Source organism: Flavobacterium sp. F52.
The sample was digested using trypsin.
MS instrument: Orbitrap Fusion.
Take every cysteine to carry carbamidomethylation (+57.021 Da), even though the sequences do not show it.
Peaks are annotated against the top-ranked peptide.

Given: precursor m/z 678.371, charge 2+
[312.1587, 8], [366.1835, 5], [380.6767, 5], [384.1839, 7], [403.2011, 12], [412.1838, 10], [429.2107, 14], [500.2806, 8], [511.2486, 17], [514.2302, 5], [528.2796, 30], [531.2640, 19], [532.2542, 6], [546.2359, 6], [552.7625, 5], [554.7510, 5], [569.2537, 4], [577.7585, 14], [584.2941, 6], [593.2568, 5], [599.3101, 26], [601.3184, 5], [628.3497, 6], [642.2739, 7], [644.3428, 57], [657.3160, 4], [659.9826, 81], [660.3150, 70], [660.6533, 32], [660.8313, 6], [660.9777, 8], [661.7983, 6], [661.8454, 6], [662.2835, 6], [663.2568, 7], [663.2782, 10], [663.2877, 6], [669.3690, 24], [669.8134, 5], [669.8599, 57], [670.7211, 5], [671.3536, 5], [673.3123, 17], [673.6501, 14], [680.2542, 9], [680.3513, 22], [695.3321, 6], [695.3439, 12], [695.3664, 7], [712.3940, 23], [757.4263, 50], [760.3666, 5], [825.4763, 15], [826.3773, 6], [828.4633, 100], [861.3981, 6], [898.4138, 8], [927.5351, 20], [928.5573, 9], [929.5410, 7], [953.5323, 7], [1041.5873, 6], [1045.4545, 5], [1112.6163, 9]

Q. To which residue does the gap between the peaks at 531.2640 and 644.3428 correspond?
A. The distance between the peaks is 113.0788, which fits the residue mass of leucine or isoleucine (L/I), 113.0841.

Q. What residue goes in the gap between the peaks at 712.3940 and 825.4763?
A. Measured gap 113.0823 versus residue mass 113.0841: a match to leucine or isoleucine (L/I).

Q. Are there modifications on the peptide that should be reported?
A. No, there is none to report.

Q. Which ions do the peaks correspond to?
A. 403.2011 is y3 +NNR, 531.2640 is y4 +Q, 644.3428 is y5 +L, 757.4263 is y6 +I, 828.4633 is y7 +A, 927.5351 is y8 +V, 1041.5873 is y9 +N, 1112.6163 is y10 +A, 429.2107 is b4, 528.2796 is b5 +V, 599.3101 is b6 +A, 712.3940 is b7 +I, 825.4763 is b8 +L, 953.5323 is b9 +Q, 514.2302 is y4-NH3, 412.1838 is b4-NH3, 511.2486 is b5-NH3, 695.3664 is b7-NH3, 500.2806 is a5, 669.3690 is parent-H2O++, 669.8599 is parent-NH3++

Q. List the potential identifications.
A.
* KDANVAILQNNR - 99%

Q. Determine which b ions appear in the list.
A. b4, b5, b6, b7, b8 and b9.

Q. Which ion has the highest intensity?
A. m/z 828.4633 is identified as y7, representing the last 7 residues (AILQNNR), charge 1+.

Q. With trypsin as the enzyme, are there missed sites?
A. Yes, 1; the enzyme did not cut after K1.